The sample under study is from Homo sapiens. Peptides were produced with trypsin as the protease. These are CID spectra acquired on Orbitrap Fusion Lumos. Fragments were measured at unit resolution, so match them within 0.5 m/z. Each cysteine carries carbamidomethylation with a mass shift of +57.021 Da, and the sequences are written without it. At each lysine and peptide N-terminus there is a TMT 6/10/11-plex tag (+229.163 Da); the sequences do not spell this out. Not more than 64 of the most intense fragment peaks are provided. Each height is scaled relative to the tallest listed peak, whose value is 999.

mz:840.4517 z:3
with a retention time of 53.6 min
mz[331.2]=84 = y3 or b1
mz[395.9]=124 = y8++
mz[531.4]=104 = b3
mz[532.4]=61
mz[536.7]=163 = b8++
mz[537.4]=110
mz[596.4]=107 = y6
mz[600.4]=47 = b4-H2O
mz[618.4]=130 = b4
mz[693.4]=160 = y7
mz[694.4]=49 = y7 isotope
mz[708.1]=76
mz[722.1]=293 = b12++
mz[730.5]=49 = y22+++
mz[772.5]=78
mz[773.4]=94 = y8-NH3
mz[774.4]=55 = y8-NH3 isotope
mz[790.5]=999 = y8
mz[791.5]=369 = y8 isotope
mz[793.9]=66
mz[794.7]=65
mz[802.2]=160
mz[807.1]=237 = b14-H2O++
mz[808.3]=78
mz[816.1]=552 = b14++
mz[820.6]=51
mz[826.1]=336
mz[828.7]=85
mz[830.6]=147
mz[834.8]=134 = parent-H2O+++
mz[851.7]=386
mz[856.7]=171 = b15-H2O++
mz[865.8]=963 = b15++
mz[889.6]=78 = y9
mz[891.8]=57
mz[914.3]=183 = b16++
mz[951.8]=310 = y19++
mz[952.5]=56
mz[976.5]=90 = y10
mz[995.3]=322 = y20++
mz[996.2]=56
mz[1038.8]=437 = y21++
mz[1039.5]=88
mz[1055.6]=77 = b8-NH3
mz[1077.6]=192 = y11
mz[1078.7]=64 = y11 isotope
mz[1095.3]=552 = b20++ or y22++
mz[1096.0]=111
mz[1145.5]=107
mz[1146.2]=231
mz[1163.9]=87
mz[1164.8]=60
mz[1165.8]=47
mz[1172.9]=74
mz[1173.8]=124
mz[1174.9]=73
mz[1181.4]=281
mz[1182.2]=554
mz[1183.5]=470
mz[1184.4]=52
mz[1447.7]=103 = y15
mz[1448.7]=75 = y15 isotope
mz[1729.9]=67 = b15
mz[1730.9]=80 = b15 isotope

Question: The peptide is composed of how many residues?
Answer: Residues: 23.

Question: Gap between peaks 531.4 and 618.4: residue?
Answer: The spacing comes out at 87.0. That corresponds to serine (S), residue mass 87.0.

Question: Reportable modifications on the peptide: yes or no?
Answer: Negative.

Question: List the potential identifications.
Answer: TLSSPSNRPSGETSVPPPPAVGR (confidence 99%)

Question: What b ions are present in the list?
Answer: b3, b4, b8, b12, b14, b15 and b16.